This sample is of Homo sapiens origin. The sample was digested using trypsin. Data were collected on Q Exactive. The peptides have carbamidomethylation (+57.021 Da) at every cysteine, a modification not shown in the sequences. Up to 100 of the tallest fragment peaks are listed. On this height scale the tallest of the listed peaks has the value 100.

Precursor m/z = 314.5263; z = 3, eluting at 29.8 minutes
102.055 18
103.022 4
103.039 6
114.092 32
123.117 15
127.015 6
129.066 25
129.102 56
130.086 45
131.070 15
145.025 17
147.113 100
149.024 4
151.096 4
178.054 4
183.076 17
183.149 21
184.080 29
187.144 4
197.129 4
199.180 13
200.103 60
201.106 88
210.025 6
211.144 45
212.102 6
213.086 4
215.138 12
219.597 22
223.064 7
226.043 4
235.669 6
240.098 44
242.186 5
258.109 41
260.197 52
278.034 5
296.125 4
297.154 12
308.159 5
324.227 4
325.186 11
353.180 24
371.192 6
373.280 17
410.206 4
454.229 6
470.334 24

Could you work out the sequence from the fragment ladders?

With a charge of 3+, the precursor at m/z 314.5263 amounts to 940.557 Da as a neutral molecule.

Here is the y series, read from the C-terminus and starting from water plus a proton (19.018):
y1 147.113: +128.095 = K
y2 260.197: +113.084 = L/I
y3 373.280: +113.083 = L/I
y4 470.334: +97.054 = P
Whole peptide (MH+) minus the last y ion: 471.23 = a stretch that the mass alone does not identify

b series, N-terminal residue first, counted from a proton (1.007):
b2 258.109: +257.102 = a gap, perhaps A + W, or C(+57.02) + P, or E + Q
b3 371.192: +113.083 = L/I

Joining the ladders at b 371.192 and y 470.334: 101.05 = T

These steps get as far as <257.102>LTPLLK, leaving the gaps open. Read L as L or I.

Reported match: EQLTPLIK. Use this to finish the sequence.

Gap 257.102 -> EQ (257.101)
Calculated mass 940.559 Da; observed 940.557 Da.

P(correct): 0.99
Ion assignments: 147.113 y1, 260.197 y2, 373.280 y3, 187.144 y3 2+, 470.334 y4, 235.669 y4 2+, 258.109 b2, 371.192 b3, 129.102 y1-H2O, 130.086 y1-NH3, 242.186 y2-H2O, 240.098 b2-H2O, 353.180 b3-H2O, 454.229 b4-H2O, 102.055 a1, 183.149 PL-CO internal, 197.129 LT-H2O internal, 211.144 PL internal, 215.138 LT internal, 324.227 PLI internal